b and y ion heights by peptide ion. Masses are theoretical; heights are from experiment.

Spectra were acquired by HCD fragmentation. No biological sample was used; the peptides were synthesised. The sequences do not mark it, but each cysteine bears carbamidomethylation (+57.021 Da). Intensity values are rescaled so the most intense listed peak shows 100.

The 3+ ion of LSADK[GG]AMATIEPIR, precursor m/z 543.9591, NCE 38
* (175.119 63.0) y1
* (193.132 3.0) y3 2+
* (201.123 38.0) b2
* (288.203 29.0) y2
* (315.166 6.0) b5 2+
* (385.256 100.0) y3
* (514.298 74.0) y4
* (627.382 50.0) y5
* (700.362 11.0) b6
* (728.430 57.0) y6
* (799.467 59.0) y7
* (930.508 27.0) y8
* (1001.545 29.0) y9

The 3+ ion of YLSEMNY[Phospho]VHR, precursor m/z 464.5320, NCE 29
* (175.119 34.0) y1
* (277.155 26.0) b2
* (312.178 39.0) y2
* (327.642 3.0) y4 2+
* (364.187 1.0) b3
* (384.663 17.0) y5 2+
* (411.246 42.0) y3
* (450.183 83.0) y6 2+
* (514.705 17.0) y7 2+
* (558.221 100.0) y8 2+
* (614.763 21.0) y9 2+
* (654.276 47.0) y4
* (768.319 99.0) y5
* (899.359 82.0) y6
* (1028.402 6.0) y7
* (1115.434 6.0) y8

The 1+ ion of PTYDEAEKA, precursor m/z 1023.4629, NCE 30
* (199.108 27.0) b2
* (218.150 23.0) y2
* (347.193 8.0) y3
* (362.171 20.0) b3
* (418.230 25.0) y4
* (477.198 100.0) b4
* (547.272 27.0) y5
* (606.241 64.0) b5
* (662.299 20.0) y6
* (677.278 59.0) b6
* (806.320 66.0) b7
* (825.362 19.0) y7
* (926.410 11.0) y8
* (934.415 41.0) b8

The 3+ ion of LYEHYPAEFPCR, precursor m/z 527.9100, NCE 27
* (175.119 6.0) y1
* (216.605 31.0) y3 2+
* (277.155 3.0) b2
* (290.139 9.0) y4 2+
* (335.150 6.0) y2
* (353.663 4.0) b5 2+
* (402.190 4.0) b6 2+
* (432.202 100.0) y3
* (437.708 3.0) b7 2+
* (438.705 8.0) y7 2+
* (502.230 9.0) b8 2+
* (520.237 3.0) y8 2+
* (543.256 6.0) b4
* (579.271 31.0) y4
* (588.766 6.0) y9 2+
* (653.288 6.0) y10 2+
* (706.320 26.0) b5
* (708.313 22.0) y5
* (734.819 17.0) y11 2+
* (779.350 8.0) y6
* (874.409 11.0) b7
* (876.403 22.0) y7
* (1003.452 34.0) b8
* (1039.467 6.0) y8
* (1150.520 4.0) b9